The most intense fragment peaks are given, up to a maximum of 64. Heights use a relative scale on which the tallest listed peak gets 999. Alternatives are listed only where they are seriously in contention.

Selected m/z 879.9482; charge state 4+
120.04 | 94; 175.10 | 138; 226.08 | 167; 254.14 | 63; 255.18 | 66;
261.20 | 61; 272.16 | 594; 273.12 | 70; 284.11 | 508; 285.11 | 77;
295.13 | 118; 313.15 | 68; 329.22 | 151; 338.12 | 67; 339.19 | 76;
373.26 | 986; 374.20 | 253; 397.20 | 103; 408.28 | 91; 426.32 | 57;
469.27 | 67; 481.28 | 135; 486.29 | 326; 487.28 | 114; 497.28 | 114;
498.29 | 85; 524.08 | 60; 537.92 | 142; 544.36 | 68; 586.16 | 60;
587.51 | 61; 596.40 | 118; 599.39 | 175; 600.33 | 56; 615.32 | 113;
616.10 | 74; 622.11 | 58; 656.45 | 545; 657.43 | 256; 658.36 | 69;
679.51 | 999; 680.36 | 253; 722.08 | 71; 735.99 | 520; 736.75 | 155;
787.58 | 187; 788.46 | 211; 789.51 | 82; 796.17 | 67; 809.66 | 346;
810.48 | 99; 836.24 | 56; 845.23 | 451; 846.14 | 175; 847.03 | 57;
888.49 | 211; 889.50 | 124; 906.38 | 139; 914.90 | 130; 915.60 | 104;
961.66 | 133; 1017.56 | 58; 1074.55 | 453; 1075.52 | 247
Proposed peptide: TVHLHEEDIPADLFAPGASIAVDTETMGLITPR
Posterior probability: 99%
PTMs: none
Formula: C155H246N40O51S
Theoretical neutral mass: 3515.7606 Da
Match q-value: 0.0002
Neutral mass: 3515.764 Da
Residues whose order the peaks leave open: T1-H3, E6-D8, P10-D12, P16-T24
Interpreted peaks: y1 = 175.10, y2 = 272.16, y3 = 373.26, y4 = 486.29, y5 = 599.39, y6 = 656.45, y7 = 787.58, y8 = 888.49, y9 = 1017.56, y18++ = 914.90, b3 = 338.12, b4++ = 226.08, b5++ = 295.13, b8++ = 481.28, b9 = 1074.55, b9++ = 537.92, b12++ = 679.51, b13++ = 735.99, b14++ = 809.66, b15++ = 845.23, y2-H2O = 254.14, y2-NH3 = 255.18, y4-NH3 = 469.27, imm. F = 120.04, y3 isotope = 374.20, y4 isotope = 487.28, y5 isotope = 600.33, y6 isotope = 657.43, y8 isotope = 889.50, b9 isotope = 1075.52

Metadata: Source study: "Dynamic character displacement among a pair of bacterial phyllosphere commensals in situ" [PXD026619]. The study covers Rhizobium sp. Leaf68 and Sphingomonas sp. Leaf257. For digestion, trypsin was used. The fragmentation method was HCD, and the measurements were made on Orbitrap Fusion. Fragments were measured at unit resolution, so match them within 0.5 m/z.